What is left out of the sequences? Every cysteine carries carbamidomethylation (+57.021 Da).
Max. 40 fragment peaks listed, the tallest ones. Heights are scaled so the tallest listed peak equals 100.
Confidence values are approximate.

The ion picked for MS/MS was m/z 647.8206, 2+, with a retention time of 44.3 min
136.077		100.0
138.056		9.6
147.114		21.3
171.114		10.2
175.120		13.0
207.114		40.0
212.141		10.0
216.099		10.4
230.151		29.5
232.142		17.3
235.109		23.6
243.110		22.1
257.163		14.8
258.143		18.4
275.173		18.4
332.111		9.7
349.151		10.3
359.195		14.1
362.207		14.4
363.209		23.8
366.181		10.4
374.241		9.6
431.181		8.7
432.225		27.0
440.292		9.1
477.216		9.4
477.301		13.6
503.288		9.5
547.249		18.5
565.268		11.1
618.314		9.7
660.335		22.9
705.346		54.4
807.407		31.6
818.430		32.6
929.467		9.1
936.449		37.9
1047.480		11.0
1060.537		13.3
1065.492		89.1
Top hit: YANQISDEVQK (firm)
Mods: none
Elemental formula: C55H87N15O21
Theoretical neutral mass: 1293.6201 Da
Precursor error: +5.1 ppm
Explained intensity: 50%
Measured neutral mass: 1293.627 Da
Stretches of unproven order: Y1-A2
Ion assignments: 147.114 [y1], 275.173 [y2], 374.241 [y3], 503.288 [y4], 618.314 [y5], 705.346 [y6], 818.430 [y7], 1060.537 [y9], 235.109 [b2], 349.151 [b3], 477.216 [b4], 257.163 [y2-H2O], 258.143 [y2-NH3], 929.467 [y8-NH3], 207.114 [a2], 243.110 [int. NQ], 332.111 [int. SDE], 431.181 [int. SDEV], 136.077 [Imm-Y]
Further peaks fit a co-eluting peptide: TKEEFIDAEGR [z=2] - 175.120 [y1], 230.151 [b2], 232.142 [y2], 359.195 [b3], 432.225 [y4], 547.249 [y5], 660.335 [y6], 807.407 [y7], 936.449 [y8], 1065.492 [y9]

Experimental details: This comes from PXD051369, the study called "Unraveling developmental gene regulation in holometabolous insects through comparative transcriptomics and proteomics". Organism of origin: Bombyx mori. Experimental condition: material: whole animal; time: egg, freshly laid (white); stage: egg. Enzymatic digestion was performed using trypsin. Setup: Orbitrap Exploris 480, HCD.